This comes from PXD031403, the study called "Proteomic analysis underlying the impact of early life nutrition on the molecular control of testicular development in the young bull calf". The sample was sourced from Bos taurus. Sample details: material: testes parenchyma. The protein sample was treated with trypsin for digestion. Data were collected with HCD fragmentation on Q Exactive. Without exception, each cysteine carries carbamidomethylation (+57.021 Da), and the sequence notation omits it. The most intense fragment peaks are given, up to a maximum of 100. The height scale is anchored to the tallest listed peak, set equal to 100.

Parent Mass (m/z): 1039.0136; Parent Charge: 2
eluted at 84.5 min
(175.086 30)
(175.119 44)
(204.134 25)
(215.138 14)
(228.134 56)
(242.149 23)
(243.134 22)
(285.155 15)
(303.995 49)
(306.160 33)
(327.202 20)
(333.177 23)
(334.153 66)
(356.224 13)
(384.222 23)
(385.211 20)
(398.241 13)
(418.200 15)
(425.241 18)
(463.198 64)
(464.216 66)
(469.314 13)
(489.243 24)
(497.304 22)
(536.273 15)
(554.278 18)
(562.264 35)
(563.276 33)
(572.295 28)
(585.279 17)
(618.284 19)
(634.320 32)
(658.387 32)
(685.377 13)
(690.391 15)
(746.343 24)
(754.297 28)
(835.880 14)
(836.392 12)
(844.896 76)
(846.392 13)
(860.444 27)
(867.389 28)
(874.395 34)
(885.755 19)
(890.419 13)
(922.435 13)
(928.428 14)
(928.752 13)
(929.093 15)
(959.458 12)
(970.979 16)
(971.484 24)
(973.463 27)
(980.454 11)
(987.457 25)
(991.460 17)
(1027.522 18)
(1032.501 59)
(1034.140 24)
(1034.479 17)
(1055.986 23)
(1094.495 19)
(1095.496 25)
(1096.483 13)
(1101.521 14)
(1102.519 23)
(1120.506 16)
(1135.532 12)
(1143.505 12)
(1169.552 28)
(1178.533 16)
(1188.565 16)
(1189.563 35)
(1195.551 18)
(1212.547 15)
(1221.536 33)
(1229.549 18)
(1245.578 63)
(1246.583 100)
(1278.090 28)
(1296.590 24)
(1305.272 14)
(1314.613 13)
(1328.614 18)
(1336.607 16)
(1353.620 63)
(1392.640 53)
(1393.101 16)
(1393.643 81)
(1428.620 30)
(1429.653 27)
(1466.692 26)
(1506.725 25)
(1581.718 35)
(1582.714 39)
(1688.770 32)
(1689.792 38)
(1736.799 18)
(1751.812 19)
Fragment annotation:
175.12	y1
418.20	y3
489.24	y4
618.28	y5
746.34	y6
874.40	y7
973.46	y8
1101.52	y9
1188.57	y10
1245.58	y11
1392.64	y12
243.13	b2
572.30	b5
685.38	b6
425.24	b4-18
554.28	b5-18
215.14	a2
1393.64	y12 isotope
Top hit: ELVTELFGSQVQQEAQDR, firm, 99%
PTMs: none
Formula: C88H141N25O33
Matched intensity: 20%
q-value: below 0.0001
Neutral mass: 2076.013 Da